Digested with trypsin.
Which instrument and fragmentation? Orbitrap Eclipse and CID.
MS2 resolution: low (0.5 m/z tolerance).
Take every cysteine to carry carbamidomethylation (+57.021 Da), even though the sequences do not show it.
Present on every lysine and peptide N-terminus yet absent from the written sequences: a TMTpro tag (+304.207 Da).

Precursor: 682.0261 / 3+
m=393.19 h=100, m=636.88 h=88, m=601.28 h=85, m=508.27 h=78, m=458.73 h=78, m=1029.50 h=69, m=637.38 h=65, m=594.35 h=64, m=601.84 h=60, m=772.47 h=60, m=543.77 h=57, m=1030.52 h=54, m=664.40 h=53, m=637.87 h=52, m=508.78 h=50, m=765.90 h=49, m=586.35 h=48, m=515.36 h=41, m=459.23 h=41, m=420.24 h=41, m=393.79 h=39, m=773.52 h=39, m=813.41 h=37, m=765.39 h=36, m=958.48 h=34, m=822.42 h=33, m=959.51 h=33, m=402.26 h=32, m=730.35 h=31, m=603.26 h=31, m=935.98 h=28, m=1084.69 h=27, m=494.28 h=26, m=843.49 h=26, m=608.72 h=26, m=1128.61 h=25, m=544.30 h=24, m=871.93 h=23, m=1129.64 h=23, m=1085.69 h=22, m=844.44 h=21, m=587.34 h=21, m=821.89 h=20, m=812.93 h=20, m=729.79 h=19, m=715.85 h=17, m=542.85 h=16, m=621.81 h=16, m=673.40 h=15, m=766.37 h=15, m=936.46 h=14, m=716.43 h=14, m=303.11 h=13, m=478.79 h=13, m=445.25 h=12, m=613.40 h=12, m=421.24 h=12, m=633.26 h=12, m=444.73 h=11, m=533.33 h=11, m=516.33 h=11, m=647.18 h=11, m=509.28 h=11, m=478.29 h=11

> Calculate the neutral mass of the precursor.
Taking the proton mass 1.00728 off the m/z and then multiplying by 3 gives 2043.056 Da.

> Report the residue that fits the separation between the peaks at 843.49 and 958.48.
The match is aspartate (D): gap 114.99, residue mass 115.03.

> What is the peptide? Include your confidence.
DLHDMVADAWALVQR
Reliability: secure, 99%

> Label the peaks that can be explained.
{"y2": 303.11, "b4++": 393.19, "y3": 402.26, "b1": 420.24, "b1 M+1": 421.24, "b5++": 458.73, "b6++": 508.27, "y4": 515.36, "y4 M+1": 516.33, "b2": 533.33, "b7++": 543.77, "y5": 586.35, "y5 M+1": 587.34, "b8++": 601.28, "b9++": 636.88, "b10++": 730.35, "b11++": 765.39, "y6": 772.47, "y6 M+1": 773.52, "y14++": 813.41, "b12++": 821.89, "y7": 843.49, "b13++": 871.93, "b14++": 935.98, "y8": 958.48, "y9": 1029.50, "y9 M+1": 1030.52, "y10": 1128.61}

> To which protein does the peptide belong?
UDP-glucose 4-epimerase (KY5_0697c, A0A291Q2J6), residues 302 to 316.

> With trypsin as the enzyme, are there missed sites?
No site was missed.

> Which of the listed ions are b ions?
b1, b2, b4, b5, b6, b7, b8, b9, b10, b11, b12, b13 and b14.